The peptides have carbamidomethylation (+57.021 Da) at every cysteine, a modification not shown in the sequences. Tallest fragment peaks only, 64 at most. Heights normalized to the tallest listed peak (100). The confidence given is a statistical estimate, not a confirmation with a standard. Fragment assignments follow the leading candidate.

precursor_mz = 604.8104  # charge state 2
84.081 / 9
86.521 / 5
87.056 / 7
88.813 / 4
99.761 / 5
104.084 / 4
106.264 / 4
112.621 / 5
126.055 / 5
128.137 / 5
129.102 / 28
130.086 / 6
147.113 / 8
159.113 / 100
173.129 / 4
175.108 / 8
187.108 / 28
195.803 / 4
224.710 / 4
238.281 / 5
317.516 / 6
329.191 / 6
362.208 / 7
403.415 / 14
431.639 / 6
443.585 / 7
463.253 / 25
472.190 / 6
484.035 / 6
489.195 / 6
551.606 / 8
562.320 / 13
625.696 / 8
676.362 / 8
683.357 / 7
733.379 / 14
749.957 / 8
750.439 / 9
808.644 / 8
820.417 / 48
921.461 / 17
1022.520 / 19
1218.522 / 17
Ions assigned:
y1 147.113
y3 362.208
y4 463.253
y5 562.320
y6 676.362
y7 733.379
y8 820.417
y9 921.461
y10 1022.520
b2 187.108
y1-18 129.102
y1-17 130.086
a2 159.113
imm(K-17) 84.081
imm(N) 87.056
Interpretation: SVTTSGNVTTNK, 99%
Theoretical neutral mass: 1207.6044 Da
Mass error: +1.5 ppm
Share of listed intensity explained: 65%
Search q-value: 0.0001
Precursor neutral mass: 1207.606 Da
Residues the ladder does not order: S1-V2, T10-N11

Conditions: Sample origin: Schistosoma mansoni. Experimental condition: material: esophageal fragment; time: adult, 45 days after mouse infection. Proteolysis: trypsin.